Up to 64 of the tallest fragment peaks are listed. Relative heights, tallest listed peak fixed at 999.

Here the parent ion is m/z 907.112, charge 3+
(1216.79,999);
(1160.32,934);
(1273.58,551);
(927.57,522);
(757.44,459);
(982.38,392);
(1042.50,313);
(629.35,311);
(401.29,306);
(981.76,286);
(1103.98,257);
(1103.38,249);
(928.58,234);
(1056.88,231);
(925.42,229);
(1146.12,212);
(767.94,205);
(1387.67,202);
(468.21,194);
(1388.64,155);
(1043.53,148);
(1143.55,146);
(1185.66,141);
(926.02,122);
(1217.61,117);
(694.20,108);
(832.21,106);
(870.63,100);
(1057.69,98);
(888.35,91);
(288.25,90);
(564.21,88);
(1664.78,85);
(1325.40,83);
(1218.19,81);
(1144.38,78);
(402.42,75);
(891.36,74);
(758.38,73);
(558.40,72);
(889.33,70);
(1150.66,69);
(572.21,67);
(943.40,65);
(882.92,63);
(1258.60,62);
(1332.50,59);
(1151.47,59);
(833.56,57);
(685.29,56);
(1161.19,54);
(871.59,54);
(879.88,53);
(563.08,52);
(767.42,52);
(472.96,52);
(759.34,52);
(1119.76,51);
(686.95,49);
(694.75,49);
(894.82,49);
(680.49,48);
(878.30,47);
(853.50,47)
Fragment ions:
288.25 y2 +LR
401.29 y3 +I
629.35 y5 +DI
757.44 y6 +Q
870.63 y7 +I
927.57 y8 +G
1185.66 y10 +EE
468.21 b1 +(tmtpro)-Y
943.40 b6
1042.50 b7 +V
1143.55 b8 +T
1258.60 b9 +D
1387.67 b10 +E
694.20 b10^2
767.94 b11^2 +F
832.21 b12^2 +E
982.38 b15^2 +EGI
1103.38 b17^2 +QD
1160.32 b18^2 +I
1216.79 b19^2 +I
1273.58 b20^2 +L
853.50 y7-NH3
879.88 y15-H2O^2
685.29 b10-H2O^2
925.42 b14^2 or b6-H2O
402.42 y3 M+1
758.38 y6 M+1
871.59 y7 M+1
928.58 y8 M+1
1043.53 b7 M+1
1144.38 b8 M+1
1388.64 b10 M+1
Plausible peptides:
1. (tmtpro)-YSGGNC(cam)VTDEFEEGIQDIILR 99%
Modifications: a TMTpro tag on the N-terminus and carbamidomethylation on C6; Molecular formula: C111[13C]7H184N28[15N]2O41S; Monoisotopic mass: 2718.3132 Da; Intensity explained: 73%; Backbone bonds with an ion: 16 of 20; Protein's organism: Mus musculus; Precursor neutral mass: 2718.314 Da; Order not fixed by the main ion series: S2-C6

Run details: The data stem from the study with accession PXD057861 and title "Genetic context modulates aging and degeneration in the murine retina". The sample was sourced from Mus musculus. Sample details: material: retina; mixed conditions: nine mouse strains at 4, 12 and 18 months, both sexes, plus pooled carrier channel. The enzyme used for digestion was trypsin. The instrument in this experiment was Orbitrap Eclipse; ions were fragmented by CID. Low-resolution MS/MS; allow 0.5 m/z on fragment masses.